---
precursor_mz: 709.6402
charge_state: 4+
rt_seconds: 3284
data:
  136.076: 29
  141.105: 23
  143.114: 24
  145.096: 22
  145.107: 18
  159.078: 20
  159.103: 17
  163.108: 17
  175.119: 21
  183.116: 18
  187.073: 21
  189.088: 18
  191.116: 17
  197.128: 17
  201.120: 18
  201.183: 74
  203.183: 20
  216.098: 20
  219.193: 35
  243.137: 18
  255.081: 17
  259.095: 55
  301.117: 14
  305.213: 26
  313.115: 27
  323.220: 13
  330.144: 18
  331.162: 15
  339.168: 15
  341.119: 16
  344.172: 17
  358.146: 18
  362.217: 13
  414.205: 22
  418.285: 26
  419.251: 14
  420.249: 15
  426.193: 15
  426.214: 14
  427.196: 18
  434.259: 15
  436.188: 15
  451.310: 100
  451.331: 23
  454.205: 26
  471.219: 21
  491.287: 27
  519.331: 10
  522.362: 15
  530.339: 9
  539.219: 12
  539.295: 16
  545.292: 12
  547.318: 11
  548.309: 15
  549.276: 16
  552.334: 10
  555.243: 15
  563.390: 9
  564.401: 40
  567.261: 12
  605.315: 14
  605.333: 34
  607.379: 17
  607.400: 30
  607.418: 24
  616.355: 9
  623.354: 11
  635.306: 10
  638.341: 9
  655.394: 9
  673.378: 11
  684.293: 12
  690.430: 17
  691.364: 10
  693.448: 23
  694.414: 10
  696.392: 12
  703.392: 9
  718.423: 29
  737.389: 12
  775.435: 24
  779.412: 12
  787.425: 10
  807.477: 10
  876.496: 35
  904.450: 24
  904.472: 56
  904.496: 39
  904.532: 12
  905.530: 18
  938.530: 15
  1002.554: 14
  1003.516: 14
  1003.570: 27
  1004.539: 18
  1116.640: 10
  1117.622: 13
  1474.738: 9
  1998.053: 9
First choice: [iTRAQ8plex]-WGGLGEVLGGNELIDSQLEIK[iTRAQ8plex]
Confidence in the match: 0.50
Other candidates: [iTRAQ8plex]-WGGLGEVLGGNELIDSQIEIK[iTRAQ8plex], 0.50
Precursor neutral mass: 2834.532 Da
Ion assignments for the first candidate: y1 at 451.310; y2 at 564.401; y3 at 693.448; b1 at 491.287; b2 at 548.309; b3 at 605.333; b4 at 718.423; b5 at 775.435; b6 at 904.472; b7 at 1003.570; b8 at 1116.640; y8-18^2+ at 616.355; tag ion at 305.213

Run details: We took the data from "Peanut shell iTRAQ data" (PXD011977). Sample from Arachis hypogaea. Sample details: run type: fraction series; material: shell; extract: high-pH reversed-phase peptide fraction; itraq channels: mixed treatment conditions. Digestion: trypsin. MS/MS acquired on TripleTOF 5600.